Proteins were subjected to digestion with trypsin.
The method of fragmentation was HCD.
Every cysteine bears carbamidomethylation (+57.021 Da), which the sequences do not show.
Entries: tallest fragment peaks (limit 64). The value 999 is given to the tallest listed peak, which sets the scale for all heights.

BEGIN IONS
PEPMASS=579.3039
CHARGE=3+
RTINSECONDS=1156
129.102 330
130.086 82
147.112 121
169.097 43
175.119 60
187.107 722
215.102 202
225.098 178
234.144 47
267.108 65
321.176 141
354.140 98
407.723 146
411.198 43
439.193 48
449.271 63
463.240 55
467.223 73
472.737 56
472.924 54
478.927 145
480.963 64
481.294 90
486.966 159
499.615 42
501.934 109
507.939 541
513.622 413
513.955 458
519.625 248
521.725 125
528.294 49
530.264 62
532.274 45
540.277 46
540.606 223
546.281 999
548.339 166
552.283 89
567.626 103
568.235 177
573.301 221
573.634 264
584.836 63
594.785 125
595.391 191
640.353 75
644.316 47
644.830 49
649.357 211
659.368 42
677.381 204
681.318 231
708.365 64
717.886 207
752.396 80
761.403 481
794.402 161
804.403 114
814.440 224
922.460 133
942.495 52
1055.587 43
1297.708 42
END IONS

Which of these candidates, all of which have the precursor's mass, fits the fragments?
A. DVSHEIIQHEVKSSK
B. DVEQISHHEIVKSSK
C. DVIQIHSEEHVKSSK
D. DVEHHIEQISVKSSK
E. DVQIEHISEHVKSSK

A - DVSHEIIQHEVKSSK. Ion matches (b and y): 26 for A, 10 for B, 13 for C, 10 for D and 13 for E.

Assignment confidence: 99%
Assignments:
129.102 → y1-18
130.086 → y1-17
147.112 → y1
187.107 → a2
215.102 → b2
225.098 → internal SH
234.144 → y2
267.108 → internal HE
321.176 → y3
354.140 → internal SHE
407.723 → y7^2
411.198 → a4
439.193 → b4
449.271 → y4
463.240 → y8-17^2
467.223 → internal SHEI
478.927 → y12^3
507.939 → y13^3
528.294 → y9^2
530.264 → b9^2
548.339 → y5
568.235 → b5
573.301 → parent-18^3
573.634 → parent-18^3 M+1
584.836 → y10^2
594.785 → b10^2
640.353 → y11-18^2
644.316 → b11^2
649.357 → y11^2
659.368 → y6-18
677.381 → y6
681.318 → b6
708.365 → b12^2
717.886 → y12^2
752.396 → y13-18^2
761.403 → y13^2
794.402 → b7
814.440 → y7
922.460 → b8
942.495 → y8
1055.587 → y9
1297.708 → y11